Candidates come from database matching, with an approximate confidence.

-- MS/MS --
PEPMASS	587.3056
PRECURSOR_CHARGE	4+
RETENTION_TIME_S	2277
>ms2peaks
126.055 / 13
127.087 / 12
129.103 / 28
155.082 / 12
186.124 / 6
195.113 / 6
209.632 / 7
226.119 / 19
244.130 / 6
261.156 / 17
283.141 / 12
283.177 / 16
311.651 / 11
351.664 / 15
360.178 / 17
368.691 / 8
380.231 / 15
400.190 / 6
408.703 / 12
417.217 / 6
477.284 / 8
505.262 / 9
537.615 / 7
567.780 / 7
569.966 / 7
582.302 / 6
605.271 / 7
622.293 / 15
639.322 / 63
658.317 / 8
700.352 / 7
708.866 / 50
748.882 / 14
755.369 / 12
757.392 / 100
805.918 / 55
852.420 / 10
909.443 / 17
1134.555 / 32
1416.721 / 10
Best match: GGNKPQGPPPPGKPQGPPPQGDNK
Match probability: 90%
Other possibilities: nothing close
Modified residues: none
Chemical formula: C102H160N32O32
Calculated mass: 2345.1876 Da
Mass error: +2.4 ppm
Intensity explained: 93%
Bonds covered: 11 of 23
Species: Homo sapiens
Order not fixed by the main ion series: G1-Q6, P11-K13, P14-Q15, P19-D22, N23-K24
Peaks accounted for:
- 757.392: y15++
- 639.322: b7
- 805.918: y16++
- 708.866: y14++
- 1134.555: y11
- 129.103: y1-H2O
- 226.119: PQ internal
- 261.156: y2
- 360.178: b8-NH3++
- 909.443: y9
- 283.177: PGK internal
- 380.231: PPGK internal
- 622.293: b7-NH3
- 748.882: y15-NH3++
- 155.082: GP internal
- 127.087: GP-CO internal
- 283.141: b6-NH3++
- 755.369: y7
- 408.703: b9-NH3++
- 311.651: b7-NH3++
- 852.420: y8
- 1416.721: y14
- 505.262: y15+++
- 368.691: b8++
- 477.284: PPPGK internal
- 658.317: y6
- 700.352: y14-NH3++
- 567.780: y11++
- 537.615: y16+++
- 569.966: y17+++
- 186.124: GK internal
- 195.113: PP internal
- 417.217: b9++
- 244.130: y2-NH3
- 582.302: b6

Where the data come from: The sample was prepared from Homo sapiens. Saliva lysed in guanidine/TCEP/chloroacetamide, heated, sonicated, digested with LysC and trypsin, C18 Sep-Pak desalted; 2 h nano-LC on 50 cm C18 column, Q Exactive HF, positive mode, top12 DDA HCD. Sample details: material: stimulated saliva; extract: LysC and trypsin digest; method: nano-LC C18 reversed phase, Q Exactive HF, top12 DDA HCD. These are HCD spectra.